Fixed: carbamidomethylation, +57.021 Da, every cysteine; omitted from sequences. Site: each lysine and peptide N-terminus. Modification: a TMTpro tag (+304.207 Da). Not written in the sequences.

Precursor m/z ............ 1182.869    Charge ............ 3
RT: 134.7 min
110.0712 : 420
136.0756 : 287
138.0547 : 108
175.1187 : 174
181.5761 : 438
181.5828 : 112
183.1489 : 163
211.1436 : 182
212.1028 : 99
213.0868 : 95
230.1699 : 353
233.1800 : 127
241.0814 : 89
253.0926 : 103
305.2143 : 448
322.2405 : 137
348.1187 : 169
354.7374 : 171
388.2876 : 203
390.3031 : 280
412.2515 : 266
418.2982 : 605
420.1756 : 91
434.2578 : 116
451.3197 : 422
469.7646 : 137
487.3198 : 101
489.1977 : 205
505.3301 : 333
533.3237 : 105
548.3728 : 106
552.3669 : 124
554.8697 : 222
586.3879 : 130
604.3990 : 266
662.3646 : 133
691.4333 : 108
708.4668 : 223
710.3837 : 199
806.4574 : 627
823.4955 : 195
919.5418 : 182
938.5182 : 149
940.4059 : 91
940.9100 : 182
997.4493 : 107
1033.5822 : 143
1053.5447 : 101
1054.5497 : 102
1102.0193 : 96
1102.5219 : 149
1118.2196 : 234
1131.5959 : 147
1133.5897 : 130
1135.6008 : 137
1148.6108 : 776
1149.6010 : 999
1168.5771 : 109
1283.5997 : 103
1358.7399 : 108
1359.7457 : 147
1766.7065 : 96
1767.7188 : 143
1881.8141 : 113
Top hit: ISVSDLNDPIILS[+79.9663]S[+79.9663]DDDDDDDDRTK
Confidence: 99%
Molecular formula: C128[13C]14H232N32[15N]4O64P2 | Theoretical neutral mass: 3545.5832 Da | Intensity explained: 51% | From protein: Sentrin-specific protease 6 (Senp6, Q6P7W0) | Taxon: Mus musculus | Precursor neutral mass: 3545.585 Da
Ions assigned: y1 = 451.32; y2 = 552.37; y3 = 708.47; y3^2 = 354.74; y4 = 823.50; y4^2 = 412.25; y5 = 938.52; y5^2 = 469.76; y6 = 1053.54; y7 = 1168.58; y8 = 1283.60; b1 = 418.30; b2 = 505.33; b3 = 604.40; b4 = 691.43; b5 = 806.46; b6 = 919.54; b7 = 1033.58; b8 = 1148.61; b10 = 1358.74; b2-H2O = 487.32; b3-H2O = 586.39; a1 = 390.30; int PI-CO = 183.15; int PI = 211.14; int DP = 213.09; whole tag = 305.21; y6 iso1 = 1054.55; b10 iso1 = 1359.75

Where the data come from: Taxonomy: Mus musculus. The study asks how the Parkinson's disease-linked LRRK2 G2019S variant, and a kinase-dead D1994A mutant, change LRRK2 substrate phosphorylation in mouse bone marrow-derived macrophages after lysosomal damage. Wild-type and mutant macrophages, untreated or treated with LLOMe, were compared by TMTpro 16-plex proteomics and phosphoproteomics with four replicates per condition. Sample details: material: bone marrow-derived macrophages. Cleaved with trypsin. Which instrument and fragmentation? Orbitrap Eclipse and HCD.